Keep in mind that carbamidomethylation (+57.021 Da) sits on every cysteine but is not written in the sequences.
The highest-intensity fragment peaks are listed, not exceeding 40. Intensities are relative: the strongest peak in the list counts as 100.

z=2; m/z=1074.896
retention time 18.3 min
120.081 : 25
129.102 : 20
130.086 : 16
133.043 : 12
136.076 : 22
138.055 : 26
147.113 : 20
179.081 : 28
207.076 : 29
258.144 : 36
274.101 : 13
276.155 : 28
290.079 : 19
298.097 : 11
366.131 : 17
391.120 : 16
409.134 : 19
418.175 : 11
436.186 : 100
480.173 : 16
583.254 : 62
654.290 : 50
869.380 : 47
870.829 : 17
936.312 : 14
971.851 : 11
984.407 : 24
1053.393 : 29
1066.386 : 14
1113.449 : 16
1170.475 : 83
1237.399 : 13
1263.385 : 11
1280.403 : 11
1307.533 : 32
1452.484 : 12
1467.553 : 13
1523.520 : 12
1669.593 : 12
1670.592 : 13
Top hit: [Carbamyl]-YSDASDCHGEDSQAFCEK 90%
PTMs: carbamylation on the N-terminus | Formula: C85H121N25O37S2 | Calculated monoisotopic mass: 2147.7797 Da | Matched intensity: 84% | Bond coverage: 14 of 17 | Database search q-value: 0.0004 | Neutral mass: 2147.777 Da | Stretches of unproven order: S2-D3, S5-D6, S12-Q13
Identified fragments: imm F (120.081); y1-H2O+ (129.102); y1-NH3+ (130.086); imm C(cam) (133.043); imm Y (136.076); y1+ (147.113); a1+ (179.081); b1+ (207.076); y2-H2O+ (258.144); internal SDA (274.101); y2+ (276.155); internal CE (290.079); internal CH (298.097); b3-H2O+ (391.120); b3+ (409.134); y3-H2O+ (418.175); y3+ (436.186); b4+ (480.173); y4+ (583.254); y5+ (654.290); y7+ (869.380); y15++ (870.829); y17++ (971.851); y8+ (984.407); parent-NH3++ (1066.386); y9+ (1113.449); y10+ (1170.475); b11+ (1280.403); y11+ (1307.533); y12+ (1467.553)

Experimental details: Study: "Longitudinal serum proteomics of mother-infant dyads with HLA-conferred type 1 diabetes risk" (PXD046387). organism=Homo sapiens. Peptides were generated by digestion with trypsin. Instrument: Q Exactive HF; fragmentation: HCD.